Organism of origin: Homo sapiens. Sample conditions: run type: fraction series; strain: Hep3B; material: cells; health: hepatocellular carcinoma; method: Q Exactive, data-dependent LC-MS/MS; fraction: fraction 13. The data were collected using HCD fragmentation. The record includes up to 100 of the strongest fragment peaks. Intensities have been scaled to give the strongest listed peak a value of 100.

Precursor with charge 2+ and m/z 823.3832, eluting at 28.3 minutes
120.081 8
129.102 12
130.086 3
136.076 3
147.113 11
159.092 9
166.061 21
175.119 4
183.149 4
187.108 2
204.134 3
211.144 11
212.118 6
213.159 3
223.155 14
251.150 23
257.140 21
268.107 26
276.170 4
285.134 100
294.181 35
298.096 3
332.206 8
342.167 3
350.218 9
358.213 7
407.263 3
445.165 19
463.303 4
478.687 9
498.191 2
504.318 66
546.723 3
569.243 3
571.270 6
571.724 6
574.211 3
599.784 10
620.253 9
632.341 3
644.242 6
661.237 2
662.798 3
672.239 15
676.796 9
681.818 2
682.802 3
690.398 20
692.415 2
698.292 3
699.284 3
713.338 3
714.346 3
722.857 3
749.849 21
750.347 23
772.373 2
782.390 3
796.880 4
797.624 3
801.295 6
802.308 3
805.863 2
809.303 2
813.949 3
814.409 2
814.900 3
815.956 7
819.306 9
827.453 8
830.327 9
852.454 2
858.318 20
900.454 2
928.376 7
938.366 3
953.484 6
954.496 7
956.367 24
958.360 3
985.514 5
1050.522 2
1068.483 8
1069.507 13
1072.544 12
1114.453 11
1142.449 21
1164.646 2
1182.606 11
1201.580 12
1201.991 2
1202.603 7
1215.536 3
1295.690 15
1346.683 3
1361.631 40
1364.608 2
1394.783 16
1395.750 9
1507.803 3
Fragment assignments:
ion	m/z
Imm-F	120.081
y1-H2O	129.102
y1-NH3	130.086
y1	147.113
Imm-W	159.092
int PI-CO	183.149
int PI	211.144
a2	257.140
y2-H2O	276.170
b2	285.134
y2	294.181
int HC(cam)	298.096
int PIF	358.213
y3	407.263
b3	445.165
b8++	478.687
y4	504.318
b9++	571.724
b4	574.211
b10++	620.253
b5	661.237
b11++	676.796
y5	690.398
y12++	749.849
y12++ M+1	750.347
b7-H2O	801.295
b7	819.306
y6	827.453
a8	928.376
b8-H2O	938.366
b8	956.367
y8	985.514
y9	1072.544
a9	1114.453
b9	1142.449
y11	1361.631
Ranking:
* FHC(cam)ESSAHWPIFK 99%
PTMs: carbamidomethylation on C3
Molecular formula: C77H104N20O19S
Bonds covered: 11 of 12
From protein: Eukaryotic translation initiation factor 3 subunit B (EIF3B, P55884)
Protein positions: 418-430
Species: Homo sapiens